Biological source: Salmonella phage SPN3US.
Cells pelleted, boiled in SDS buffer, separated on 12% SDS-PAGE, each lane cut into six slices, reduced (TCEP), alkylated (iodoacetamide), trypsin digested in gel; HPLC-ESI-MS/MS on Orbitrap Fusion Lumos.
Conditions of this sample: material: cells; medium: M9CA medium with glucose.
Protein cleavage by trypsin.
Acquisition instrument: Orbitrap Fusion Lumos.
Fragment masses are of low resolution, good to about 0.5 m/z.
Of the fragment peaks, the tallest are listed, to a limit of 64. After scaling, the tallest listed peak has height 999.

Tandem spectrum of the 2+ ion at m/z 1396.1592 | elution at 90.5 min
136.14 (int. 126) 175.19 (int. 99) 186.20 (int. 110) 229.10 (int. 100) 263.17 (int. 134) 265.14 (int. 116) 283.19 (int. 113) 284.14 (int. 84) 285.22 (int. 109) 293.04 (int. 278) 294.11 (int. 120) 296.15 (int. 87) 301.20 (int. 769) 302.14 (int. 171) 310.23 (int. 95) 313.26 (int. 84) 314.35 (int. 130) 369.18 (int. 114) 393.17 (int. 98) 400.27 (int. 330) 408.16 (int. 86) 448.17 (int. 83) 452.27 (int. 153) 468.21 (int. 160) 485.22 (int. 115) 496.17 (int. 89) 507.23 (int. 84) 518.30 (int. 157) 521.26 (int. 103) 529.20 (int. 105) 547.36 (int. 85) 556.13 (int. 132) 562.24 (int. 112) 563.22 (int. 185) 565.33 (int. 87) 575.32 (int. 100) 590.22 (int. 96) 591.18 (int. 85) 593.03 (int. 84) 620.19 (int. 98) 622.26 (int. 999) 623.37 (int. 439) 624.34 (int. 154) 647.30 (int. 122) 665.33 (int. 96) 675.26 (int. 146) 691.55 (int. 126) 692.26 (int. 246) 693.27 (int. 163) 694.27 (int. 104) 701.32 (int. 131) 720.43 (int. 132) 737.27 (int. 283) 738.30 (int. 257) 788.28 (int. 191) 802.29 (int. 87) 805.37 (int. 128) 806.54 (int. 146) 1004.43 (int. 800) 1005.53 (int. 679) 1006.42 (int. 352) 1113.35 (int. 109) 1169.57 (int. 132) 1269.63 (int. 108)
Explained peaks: y1 at 175.19, y3 at 452.27, y4 at 565.33, y5 at 622.26, y6 at 737.27, y9 at 1004.43, b3 at 301.20, b4 at 400.27, b5 at 563.22, b6 at 692.26, b7 at 805.37, y4-H2O at 547.36, b3-H2O at 283.19, b6-NH3 at 675.26, b7-NH3 at 788.28, Y immonium at 136.14, y5 13C at 623.37
Assignment: DGQVYELPDTYIETYPGLN(+0.98)GLNYR, probability 85% or something unlisted, probability 15%
Elemental formula: C126H183N29O43
Intensity explained: 45%
Bonds covered: 11 of 23
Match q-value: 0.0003
Protein: Uncharacterized protein (SPN3US_0202, G5DEU5)
Measured neutral mass: 2790.304 Da
Residues whose order the peaks leave open: D1-Q3, P8-Y15, P16-L18, N22-Y23